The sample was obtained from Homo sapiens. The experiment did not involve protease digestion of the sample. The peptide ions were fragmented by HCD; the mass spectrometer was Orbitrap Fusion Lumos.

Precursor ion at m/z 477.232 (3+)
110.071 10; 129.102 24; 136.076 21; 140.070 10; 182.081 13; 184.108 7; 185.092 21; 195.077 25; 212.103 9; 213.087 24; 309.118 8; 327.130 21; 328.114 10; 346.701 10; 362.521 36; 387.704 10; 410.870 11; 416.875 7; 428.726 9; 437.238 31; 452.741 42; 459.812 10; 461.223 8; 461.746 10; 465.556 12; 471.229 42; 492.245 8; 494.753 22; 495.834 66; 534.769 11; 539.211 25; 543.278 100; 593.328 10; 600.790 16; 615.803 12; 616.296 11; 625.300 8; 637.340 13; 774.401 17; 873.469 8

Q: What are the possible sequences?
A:
1) QTDPDVHRNGKY (99%)

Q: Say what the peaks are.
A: 110.071 (immonium H); 136.076 (immonium Y); 182.081 (y1); 212.103 (b2-H2O); 213.087 (b2-NH3); 327.130 (b3-H2O); 328.114 (b3-NH3); 362.521 (y9+++); 387.704 (y6++); 428.726 (y7-NH3++); 437.238 (y7++); 471.229 (p-H2O+++); 494.753 (y8++); 534.769 (y9-NH3++); 539.211 (b5-H2O); 543.278 (y9++); 600.790 (y10++); 615.803 (b11-H2O++); 616.296 (b11-NH3++); 637.340 (y5); 774.401 (y6); 873.469 (y7)